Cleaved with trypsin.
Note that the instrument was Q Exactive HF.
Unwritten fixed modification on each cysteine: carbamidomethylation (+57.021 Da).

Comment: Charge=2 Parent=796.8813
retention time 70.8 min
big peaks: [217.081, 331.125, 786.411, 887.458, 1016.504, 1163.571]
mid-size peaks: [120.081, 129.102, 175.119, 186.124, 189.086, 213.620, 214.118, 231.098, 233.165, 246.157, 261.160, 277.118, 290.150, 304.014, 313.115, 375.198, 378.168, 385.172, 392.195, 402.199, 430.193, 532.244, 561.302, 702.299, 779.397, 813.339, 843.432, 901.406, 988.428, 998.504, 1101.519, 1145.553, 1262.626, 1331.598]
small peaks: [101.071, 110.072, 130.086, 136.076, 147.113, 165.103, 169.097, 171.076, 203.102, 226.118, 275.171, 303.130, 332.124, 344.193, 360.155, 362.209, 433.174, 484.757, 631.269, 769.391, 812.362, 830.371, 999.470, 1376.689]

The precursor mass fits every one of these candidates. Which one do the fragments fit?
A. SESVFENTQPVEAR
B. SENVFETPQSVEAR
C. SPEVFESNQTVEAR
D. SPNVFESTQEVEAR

Choose B, SENVFETPQSVEAR. Match counts for b and y ions: 5 for A, 13 for B, 3 for C and 3 for D.

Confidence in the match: 99%
Peak labels:
- y1, 175.12
- y2, 246.16
- y3, 375.20
- y5, 561.30
- y7, 786.41
- y8, 887.46
- y9, 1016.50
- y10, 1163.57
- y11, 1262.63
- y12, 1376.69
- b2, 217.08
- b3, 331.13
- b4, 430.19
- y7-NH3, 769.39
- y9-NH3, 999.47
- y10-H2O, 1145.55
- b3-H2O, 313.12
- a2, 189.09
- a3, 303.13
- a4, 402.20
- internal NV-CO, 186.12
- internal ET-CO, 203.10
- internal NV, 214.12
- internal PQ, 226.12
- internal ET, 231.10
- internal FE, 277.12
- internal FET-H2O, 360.16
- internal FET, 378.17
- immonium Q, 101.07
- immonium F, 120.08